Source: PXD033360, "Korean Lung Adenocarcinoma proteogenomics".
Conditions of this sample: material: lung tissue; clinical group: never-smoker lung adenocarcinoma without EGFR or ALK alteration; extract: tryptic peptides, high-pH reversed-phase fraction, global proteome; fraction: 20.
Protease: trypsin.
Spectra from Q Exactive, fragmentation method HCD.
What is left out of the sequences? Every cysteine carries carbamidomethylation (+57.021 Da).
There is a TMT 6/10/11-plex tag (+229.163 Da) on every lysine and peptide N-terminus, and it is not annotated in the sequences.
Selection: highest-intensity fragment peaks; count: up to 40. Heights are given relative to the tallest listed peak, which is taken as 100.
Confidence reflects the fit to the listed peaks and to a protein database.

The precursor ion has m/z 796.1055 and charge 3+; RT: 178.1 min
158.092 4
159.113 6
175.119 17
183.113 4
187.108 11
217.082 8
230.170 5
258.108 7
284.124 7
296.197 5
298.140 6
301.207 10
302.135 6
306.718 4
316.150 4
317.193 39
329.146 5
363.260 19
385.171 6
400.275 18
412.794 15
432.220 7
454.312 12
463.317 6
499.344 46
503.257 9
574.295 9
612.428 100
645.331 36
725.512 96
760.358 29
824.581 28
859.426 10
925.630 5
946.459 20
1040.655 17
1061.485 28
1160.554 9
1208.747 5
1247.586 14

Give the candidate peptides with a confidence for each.
AVVILVTDVSVDSVDAAADAAR (prob. 0.99)

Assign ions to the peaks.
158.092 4 y1-17
159.113 6 int. VS-28
175.119 17 y1
183.113 4 unknown
187.108 11 int. VS
217.082 8 int. TD
230.170 5 tag ion
258.108 7 int. DAA
284.124 7 int. DVS-18
296.197 5 unknown
298.140 6 int. VTD-18
301.207 10 b1
302.135 6 int. DVS
306.718 4 unknown
316.150 4 int. VTD
317.193 39 y3
329.146 5 int. DAAA
363.260 19 unknown
385.171 6 unknown
400.275 18 b2
412.794 15 unknown
432.220 7 y4
454.312 12 unknown
463.317 6 unknown
499.344 46 b3
503.257 9 y5
574.295 9 y6
612.428 100 b4
645.331 36 y7
725.512 96 b5
760.358 29 y8
824.581 28 b6
859.426 10 y9
925.630 5 b7
946.459 20 y10
1040.655 17 b8
1061.485 28 y11
1160.554 9 y12
1208.747 5 b10-18
1247.586 14 y13

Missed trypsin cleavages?
It has none.